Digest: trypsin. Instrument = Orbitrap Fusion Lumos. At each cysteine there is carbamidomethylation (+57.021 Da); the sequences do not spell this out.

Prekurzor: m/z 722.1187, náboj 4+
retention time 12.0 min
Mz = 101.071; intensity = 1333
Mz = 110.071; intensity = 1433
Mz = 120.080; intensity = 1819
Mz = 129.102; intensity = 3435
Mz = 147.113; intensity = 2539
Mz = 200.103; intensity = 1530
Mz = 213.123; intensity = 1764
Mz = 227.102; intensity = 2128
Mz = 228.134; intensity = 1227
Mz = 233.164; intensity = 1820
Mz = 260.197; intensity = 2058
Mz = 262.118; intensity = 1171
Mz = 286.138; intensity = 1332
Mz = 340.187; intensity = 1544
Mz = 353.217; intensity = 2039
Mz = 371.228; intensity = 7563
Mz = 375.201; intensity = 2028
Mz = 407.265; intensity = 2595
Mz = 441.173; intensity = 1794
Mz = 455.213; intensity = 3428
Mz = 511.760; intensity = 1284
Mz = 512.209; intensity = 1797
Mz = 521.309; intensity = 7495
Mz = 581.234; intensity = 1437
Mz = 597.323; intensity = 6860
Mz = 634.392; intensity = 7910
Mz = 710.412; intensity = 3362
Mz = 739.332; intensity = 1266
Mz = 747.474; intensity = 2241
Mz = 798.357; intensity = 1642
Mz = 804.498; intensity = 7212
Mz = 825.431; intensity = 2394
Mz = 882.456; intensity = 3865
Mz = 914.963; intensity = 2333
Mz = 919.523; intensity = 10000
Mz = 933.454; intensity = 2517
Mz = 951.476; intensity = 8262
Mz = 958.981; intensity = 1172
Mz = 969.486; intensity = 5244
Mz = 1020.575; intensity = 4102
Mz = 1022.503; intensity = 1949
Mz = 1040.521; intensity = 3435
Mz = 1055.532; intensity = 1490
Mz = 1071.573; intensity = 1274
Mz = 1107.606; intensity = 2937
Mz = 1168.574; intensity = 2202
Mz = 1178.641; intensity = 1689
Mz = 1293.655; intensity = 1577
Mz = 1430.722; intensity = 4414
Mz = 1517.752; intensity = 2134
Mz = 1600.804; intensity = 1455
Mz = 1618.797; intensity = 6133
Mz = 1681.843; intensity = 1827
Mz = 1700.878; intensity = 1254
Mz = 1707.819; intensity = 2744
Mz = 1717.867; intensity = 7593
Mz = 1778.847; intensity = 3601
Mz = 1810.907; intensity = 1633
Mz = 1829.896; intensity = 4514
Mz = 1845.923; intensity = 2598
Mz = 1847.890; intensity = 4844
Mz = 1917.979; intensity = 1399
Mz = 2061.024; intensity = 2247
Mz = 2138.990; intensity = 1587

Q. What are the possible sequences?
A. KIEPELDGSSPVTSHDSSTNGLINFIK
Conf.: near certain, 98%

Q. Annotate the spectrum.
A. {"951.476": "b9-H2O", "634.392": "y5", "371.228": "b3", "521.309": "y4", "804.498": "y7", "597.323": "b5", "969.486": "b9", "882.456": "b8", "129.102": "y1-H2O", "455.213": "int. PELD", "710.412": "b6", "407.265": "y3", "147.113": "y1", "825.431": "b7", "2061.024": "y20", "747.474": "y6", "227.102": "int. EP", "260.197": "y2", "353.217": "b3-H2O", "375.201": "int. INF", "1022.503": "y20-NH3++", "120.080": "imm. F", "441.173": "int. TSHD", "2138.990": "b21", "340.187": "int. IEP", "110.071": "imm. H", "286.138": "int. LDG", "228.134": "int. IN", "958.981": "y18++", "262.118": "int. NF"}

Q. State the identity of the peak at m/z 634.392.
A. The ion y5 accounts for m/z 634.392: the last 5 residues (INFIK), charge 1+.

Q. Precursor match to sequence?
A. Against the calculated m/z of 722.1186, the error is +0.1 ppm.

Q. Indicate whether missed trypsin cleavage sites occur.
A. Missed after K1; count 1.